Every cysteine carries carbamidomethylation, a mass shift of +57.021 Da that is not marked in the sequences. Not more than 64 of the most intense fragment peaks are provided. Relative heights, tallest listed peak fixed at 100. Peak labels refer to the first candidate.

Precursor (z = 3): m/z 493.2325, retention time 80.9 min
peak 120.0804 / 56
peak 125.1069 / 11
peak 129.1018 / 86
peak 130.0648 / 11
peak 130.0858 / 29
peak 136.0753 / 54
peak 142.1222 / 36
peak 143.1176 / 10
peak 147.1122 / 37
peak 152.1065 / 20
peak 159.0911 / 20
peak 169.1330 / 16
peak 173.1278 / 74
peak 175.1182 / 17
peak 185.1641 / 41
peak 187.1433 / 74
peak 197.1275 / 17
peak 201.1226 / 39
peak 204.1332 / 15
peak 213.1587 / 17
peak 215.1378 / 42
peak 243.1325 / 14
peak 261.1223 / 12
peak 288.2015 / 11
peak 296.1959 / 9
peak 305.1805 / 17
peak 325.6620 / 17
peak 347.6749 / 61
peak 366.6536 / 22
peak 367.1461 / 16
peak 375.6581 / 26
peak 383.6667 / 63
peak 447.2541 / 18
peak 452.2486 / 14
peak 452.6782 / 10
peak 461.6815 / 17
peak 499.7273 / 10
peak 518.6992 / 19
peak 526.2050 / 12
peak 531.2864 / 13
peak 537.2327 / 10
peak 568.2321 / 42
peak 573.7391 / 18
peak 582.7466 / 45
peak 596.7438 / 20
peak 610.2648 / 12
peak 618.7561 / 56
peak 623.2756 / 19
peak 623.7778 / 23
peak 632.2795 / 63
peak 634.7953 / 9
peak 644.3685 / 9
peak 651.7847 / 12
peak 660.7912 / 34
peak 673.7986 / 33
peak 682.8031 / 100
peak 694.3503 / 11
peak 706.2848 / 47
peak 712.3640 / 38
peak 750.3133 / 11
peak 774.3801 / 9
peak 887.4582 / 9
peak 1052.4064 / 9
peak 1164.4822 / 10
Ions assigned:
ion	m/z
y1 +K	147.11
y2 +G	204.13
y3 +T	305.18
y4 +F	452.25
y6 +PY	712.36
y8^2+ +GD(+37.95)	461.68
y9^2+ +E	526.21
y10 +L	1164.48
y10^2+	582.75
y11^2+ +V	632.28
y12^2+ +T	682.80
b2 +LT	215.14
y1-H2O	129.10
y1-NH3	130.09
y6-H2O	694.35
y8-H2O^2+	452.68
y10-H2O^2+	573.74
y11-H2O^2+	623.28
y12-H2O^2+	673.80
b2-H2O	197.13
b3-H2O	296.20
a2	187.14
int TV-CO	173.13
int VL-CO	185.16
int TV	201.12
int VL	213.16
int LE	243.13
int PY	261.12
immonium F	120.08
immonium Y	136.08
y11-H2O^2+ iso1	623.78
Candidate: LTVLEGDPYFTGK with a calcium ion in place of two protons (+37.947 Da) (unlocalised) (prob. 0.90)

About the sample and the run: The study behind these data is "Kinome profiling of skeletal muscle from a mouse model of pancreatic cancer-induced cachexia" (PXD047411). Source species: Mus musculus. Sample details: strain: C57BL/6J; material: quadriceps muscle; extract: multiplexed kinase inhibitor bead enrichment. Enzyme: trypsin. Mass spectrometer Q Exactive HF, fragmentation HCD.